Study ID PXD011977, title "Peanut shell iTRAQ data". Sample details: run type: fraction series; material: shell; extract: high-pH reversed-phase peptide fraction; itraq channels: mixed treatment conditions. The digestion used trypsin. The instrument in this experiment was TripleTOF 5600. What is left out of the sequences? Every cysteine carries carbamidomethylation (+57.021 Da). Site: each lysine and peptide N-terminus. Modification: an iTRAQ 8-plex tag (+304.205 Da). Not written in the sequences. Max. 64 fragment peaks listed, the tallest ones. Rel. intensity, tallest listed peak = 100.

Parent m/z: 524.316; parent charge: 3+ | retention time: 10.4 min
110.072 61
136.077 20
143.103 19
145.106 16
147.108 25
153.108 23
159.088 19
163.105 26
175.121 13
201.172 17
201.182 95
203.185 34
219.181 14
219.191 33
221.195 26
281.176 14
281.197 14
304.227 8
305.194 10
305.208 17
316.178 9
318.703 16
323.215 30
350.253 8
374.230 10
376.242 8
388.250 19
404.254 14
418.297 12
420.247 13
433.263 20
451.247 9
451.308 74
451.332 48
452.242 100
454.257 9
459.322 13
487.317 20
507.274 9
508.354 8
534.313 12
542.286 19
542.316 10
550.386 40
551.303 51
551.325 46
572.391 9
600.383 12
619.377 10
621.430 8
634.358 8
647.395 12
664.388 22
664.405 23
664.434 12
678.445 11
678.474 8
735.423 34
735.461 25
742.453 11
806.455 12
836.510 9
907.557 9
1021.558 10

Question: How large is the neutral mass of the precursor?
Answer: Subtract 1.00728 from the m/z and multiply the result by 3: 1569.926 Da.

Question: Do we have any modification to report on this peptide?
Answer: Yes. On the peptide: oxidation on M1.

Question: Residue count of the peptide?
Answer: Residue count: 10.

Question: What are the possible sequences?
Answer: M(ox)VIAASGAVK
Estimated confidence: very high, 99%
Alternatives: none close

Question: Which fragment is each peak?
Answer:
b1 452.242
b2 551.325
y2 550.386
b3 664.405
b2-CH4SO 487.317
y4 678.445
y5-H2O^2 374.230
b8 1021.558
y7 907.557
y6 836.510
y3 621.430

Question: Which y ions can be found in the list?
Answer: y2, y3, y4, y6 and y7.

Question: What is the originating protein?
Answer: mitochondrial processing peptidase (Ahy_A07g036377, A0A445CG04), residues 278 to 287 (not unique: other genes encoding it, 1).